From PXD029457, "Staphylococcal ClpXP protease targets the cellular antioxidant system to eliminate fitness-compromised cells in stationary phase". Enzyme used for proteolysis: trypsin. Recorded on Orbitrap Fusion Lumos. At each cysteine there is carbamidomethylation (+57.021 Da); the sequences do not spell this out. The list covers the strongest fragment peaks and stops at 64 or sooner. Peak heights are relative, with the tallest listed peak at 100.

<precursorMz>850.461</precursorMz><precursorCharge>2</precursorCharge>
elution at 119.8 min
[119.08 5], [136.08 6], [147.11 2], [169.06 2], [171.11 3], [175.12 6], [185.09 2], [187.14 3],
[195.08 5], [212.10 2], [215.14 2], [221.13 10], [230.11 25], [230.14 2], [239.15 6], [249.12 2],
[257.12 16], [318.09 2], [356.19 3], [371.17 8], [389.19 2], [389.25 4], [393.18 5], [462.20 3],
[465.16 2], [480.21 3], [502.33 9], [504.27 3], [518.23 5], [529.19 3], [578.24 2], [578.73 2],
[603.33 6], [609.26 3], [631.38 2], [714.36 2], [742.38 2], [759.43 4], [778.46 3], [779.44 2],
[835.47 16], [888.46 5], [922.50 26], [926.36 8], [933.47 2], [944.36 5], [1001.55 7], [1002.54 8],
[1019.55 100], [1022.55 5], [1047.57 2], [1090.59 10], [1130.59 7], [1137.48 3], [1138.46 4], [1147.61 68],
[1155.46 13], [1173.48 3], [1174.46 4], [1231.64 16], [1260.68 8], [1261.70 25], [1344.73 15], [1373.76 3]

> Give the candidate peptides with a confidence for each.
1. GQAVITEIEGVVEDIK [very strong, 99%]

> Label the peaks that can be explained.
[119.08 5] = n/a, [136.08 6] = n/a, [147.11 2] = y1, [169.06 2] = b2-NH3, [171.11 3] = n/a, [175.12 6] = n/a, [185.09 2] = n/a, [187.14 3] = n/a,
[195.08 5] = n/a, [212.10 2] = n/a, [215.14 2] = n/a, [221.13 10] = n/a, [230.11 25] = n/a, [230.14 2] = n/a, [239.15 6] = n/a, [249.12 2] = n/a,
[257.12 16] = b3, [318.09 2] = n/a, [356.19 3] = b4, [371.17 8] = n/a, [389.19 2] = n/a, [389.25 4] = n/a, [393.18 5] = n/a, [462.20 3] = n/a,
[465.16 2] = n/a, [480.21 3] = n/a, [502.33 9] = n/a, [504.27 3] = y4, [518.23 5] = n/a, [529.19 3] = n/a, [578.24 2] = n/a, [578.73 2] = n/a,
[603.33 6] = y5, [609.26 3] = n/a, [631.38 2] = n/a, [714.36 2] = n/a, [742.38 2] = n/a, [759.43 4] = y7, [778.46 3] = n/a, [779.44 2] = n/a,
[835.47 16] = n/a, [888.46 5] = y8, [922.50 26] = n/a, [926.36 8] = n/a, [933.47 2] = n/a, [944.36 5] = n/a, [1001.55 7] = y9, [1002.54 8] = n/a,
[1019.55 100] = n/a, [1022.55 5] = n/a, [1047.57 2] = n/a, [1090.59 10] = n/a, [1130.59 7] = y10, [1137.48 3] = n/a, [1138.46 4] = n/a, [1147.61 68] = n/a,
[1155.46 13] = n/a, [1173.48 3] = n/a, [1174.46 4] = n/a, [1231.64 16] = y11, [1260.68 8] = n/a, [1261.70 25] = n/a, [1344.73 15] = y12, [1373.76 3] = n/a
Probably co-isolated: TQYSFSDDQTLLGAPSGFEITIR (3+), giving y1 at 175.12 | b2 at 230.11 | y3 at 389.25 | b3 at 393.18 | b4 at 480.21 | y4 at 502.33 | y5 at 631.38 | y7 at 835.47 | y8 at 922.50 | b8 at 944.36 | y9 at 1019.55 | y10 at 1090.59 | y11 at 1147.61 | b10 at 1173.48